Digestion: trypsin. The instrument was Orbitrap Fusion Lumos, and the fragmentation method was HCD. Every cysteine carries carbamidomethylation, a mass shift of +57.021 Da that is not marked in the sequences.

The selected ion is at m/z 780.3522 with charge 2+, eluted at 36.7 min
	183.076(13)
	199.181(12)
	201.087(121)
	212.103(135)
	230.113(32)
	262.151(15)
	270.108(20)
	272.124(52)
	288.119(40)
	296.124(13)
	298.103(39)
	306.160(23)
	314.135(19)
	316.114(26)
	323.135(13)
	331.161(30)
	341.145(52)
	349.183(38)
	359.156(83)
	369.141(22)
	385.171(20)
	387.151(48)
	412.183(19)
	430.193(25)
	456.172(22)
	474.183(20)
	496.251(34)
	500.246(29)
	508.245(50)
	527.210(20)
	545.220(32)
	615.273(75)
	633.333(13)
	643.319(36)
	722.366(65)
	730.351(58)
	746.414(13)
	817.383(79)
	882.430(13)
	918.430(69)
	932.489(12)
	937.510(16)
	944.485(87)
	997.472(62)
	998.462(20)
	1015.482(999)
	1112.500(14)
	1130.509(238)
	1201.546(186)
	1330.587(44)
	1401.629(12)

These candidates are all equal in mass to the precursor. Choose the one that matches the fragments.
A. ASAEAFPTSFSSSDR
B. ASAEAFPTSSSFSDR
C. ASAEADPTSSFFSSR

Answer C: ASAEADPTSSFFSSR.

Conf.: 99%
Assignments: {"183.076": "internal AE-18", "201.087": "internal AE", "212.103": "b3-18", "230.113": "b3", "262.151": "y2", "270.108": "internal SAE-18", "272.124": "internal AEA", "288.119": "internal SAE", "296.124": "internal DPT-18", "298.103": "internal EAD-18", "314.135": "internal DPT", "316.114": "internal EAD", "331.161": "a4", "341.145": "b4-18", "349.183": "y3", "359.156": "b4", "385.171": "internal ADPT", "387.151": "internal AEAD", "412.183": "b5-18", "430.193": "b5", "496.251": "y4", "508.245": "y9^2", "527.210": "b6-18", "545.220": "b6", "643.319": "y5", "730.351": "y6", "817.383": "y7", "918.430": "y8", "997.472": "y9-18", "998.462": "y9-17", "1015.482": "y9", "1112.500": "y10-18", "1130.509": "y10", "1201.546": "y11", "1330.587": "y12", "1401.629": "y13"}